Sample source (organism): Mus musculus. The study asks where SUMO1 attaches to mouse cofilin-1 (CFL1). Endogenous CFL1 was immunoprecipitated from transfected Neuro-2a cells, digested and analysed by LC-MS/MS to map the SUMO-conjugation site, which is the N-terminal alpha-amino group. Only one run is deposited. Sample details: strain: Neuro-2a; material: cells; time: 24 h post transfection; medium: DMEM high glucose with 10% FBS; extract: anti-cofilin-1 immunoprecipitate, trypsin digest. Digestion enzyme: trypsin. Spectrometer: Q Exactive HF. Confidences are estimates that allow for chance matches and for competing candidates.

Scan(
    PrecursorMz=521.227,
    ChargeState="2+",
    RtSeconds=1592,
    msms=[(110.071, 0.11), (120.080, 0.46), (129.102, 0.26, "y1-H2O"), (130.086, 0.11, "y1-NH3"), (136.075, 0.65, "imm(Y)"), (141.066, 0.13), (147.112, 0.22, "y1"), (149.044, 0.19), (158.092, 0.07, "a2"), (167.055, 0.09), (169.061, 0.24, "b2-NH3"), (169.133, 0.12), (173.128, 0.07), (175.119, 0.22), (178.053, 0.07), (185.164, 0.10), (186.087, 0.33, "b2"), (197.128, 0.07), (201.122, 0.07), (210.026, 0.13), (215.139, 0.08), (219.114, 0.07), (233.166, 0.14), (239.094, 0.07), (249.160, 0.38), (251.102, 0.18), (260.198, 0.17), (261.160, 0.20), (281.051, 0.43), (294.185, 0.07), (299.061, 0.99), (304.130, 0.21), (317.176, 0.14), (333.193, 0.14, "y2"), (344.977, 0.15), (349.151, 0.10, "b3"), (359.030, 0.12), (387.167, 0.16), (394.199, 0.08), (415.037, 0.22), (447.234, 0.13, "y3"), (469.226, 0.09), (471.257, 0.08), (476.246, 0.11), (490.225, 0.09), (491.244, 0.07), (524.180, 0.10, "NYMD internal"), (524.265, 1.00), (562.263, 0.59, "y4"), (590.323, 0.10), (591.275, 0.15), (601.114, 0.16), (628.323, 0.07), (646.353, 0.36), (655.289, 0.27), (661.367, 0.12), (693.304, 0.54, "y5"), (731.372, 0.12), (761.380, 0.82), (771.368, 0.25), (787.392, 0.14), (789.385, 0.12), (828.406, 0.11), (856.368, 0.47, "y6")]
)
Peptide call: ANYMDNWK [firm, 99%]
Mods: none
Chemical formula: C46H64N12O14S
Bonds covered: 6 of 7
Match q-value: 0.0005
Protein match: Nucleoporin SEH1 (Seh1l, Q8R2U0)
Species: Mus musculus
Residues whose order the peaks leave open: A1-N2